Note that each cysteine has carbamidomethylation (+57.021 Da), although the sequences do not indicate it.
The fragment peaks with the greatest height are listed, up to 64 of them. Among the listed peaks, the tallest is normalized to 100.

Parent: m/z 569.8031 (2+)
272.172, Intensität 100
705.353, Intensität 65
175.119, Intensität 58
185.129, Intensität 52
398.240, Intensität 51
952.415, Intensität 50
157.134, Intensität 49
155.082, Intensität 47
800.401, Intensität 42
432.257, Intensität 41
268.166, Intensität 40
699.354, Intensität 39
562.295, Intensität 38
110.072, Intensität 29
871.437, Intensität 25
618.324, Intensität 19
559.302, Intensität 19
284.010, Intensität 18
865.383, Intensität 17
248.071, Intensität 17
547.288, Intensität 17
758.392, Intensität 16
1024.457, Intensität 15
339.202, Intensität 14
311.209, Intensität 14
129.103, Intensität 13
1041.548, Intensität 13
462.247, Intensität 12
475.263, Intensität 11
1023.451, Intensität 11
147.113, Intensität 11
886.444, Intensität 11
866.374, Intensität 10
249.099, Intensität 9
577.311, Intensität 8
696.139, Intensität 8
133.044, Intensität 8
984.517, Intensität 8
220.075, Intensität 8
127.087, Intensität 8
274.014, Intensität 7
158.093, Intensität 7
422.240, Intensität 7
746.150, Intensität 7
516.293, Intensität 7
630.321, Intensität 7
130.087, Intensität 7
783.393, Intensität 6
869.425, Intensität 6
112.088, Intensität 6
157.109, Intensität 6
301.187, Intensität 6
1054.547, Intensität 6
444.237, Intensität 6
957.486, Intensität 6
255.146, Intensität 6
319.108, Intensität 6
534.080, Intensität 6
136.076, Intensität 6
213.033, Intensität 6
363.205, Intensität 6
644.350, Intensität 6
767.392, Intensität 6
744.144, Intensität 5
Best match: PGLATHSSVNR
Posterior probability: 0.99
PTMs: none
Molecular formula: C47H79N17O16
Monoisotopic mass: 1137.5891 Da
Explained intensity: 37%
Cleavages seen: 8 of 10
Protein match: Activating molecule in BECN1-regulated autophagy protein 1 (AMBRA1, Q9C0C7)
Residues: 827-837
Identified fragments: 110.072 -> immonium H; 112.088 -> immonium R-NH3; 127.087 -> a2; 155.082 -> b2; 157.109 -> y1-H2O; 158.093 -> y1-NH3; 175.119 -> y1; 268.166 -> b3; 311.209 -> a4; 339.202 -> b4; 422.240 -> b5-H2O; 475.263 -> y4; 559.302 -> b6-H2O; 562.295 -> y5; 577.311 -> b6; 699.354 -> y6; 800.401 -> y7; 871.437 -> y8; 984.517 -> y9; 1041.548 -> y10

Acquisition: In terms of species, the sample is from Homo sapiens. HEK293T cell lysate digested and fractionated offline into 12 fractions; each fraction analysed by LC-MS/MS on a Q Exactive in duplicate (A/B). Sample details: strain: HEK293T; material: cells; method: Q Exactive, data-dependent MS/MS. Fragmentation type: HCD.